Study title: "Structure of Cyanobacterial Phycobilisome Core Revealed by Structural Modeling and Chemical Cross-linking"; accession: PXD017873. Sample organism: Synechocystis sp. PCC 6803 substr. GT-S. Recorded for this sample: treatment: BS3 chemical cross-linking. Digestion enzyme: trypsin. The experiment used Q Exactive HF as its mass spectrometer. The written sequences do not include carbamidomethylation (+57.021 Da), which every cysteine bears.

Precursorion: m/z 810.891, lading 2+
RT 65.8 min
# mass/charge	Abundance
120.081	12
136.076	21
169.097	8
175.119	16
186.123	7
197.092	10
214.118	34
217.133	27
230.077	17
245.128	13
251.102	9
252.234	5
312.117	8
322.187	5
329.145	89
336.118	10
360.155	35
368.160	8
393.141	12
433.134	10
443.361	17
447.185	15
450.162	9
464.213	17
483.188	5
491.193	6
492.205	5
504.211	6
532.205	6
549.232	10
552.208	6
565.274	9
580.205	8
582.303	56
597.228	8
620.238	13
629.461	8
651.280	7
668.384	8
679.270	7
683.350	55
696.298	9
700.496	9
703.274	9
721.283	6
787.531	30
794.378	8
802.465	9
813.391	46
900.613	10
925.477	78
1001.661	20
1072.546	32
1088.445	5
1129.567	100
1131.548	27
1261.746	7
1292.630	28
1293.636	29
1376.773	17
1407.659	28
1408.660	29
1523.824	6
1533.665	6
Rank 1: VNDYGFIETPYFR - confident, 99%
Mods: none | Explained intensity: 65% | Neutral mass: 1619.767 Da | Residues the ladder does not order: V1-N2, I7-E8, P10-Y11
Ions assigned: 1129.567 y9+ | 329.145 b3+ | 925.477 y7+ | 582.303 y4+ | 683.350 y5+ | 214.118 b2+ | 1072.546 y8+ | 1408.660 y11+ isotope | 1293.636 y10+ isotope | 1407.659 y11+ | 1292.630 y10+ | 136.076 Y immonium | 230.077 int. ND | 464.213 a4+ | 175.119 y1+ | 393.141 int. NDY | 120.081 F immonium | 197.092 b2-NH3+ | 336.118 int. DYG | 549.232 b5+ | 450.162 int. NDYG | 565.274 y4-NH3+ | 696.298 b6+ | 312.117 b3-NH3+ | 368.160 int. YGF | 794.378 y6-H2O+ | 186.123 a2+ | 679.270 b6-NH3+ | 532.205 b5-NH3+ | 322.187 y2+ | 492.205 b4+ | 483.188 int. DYGF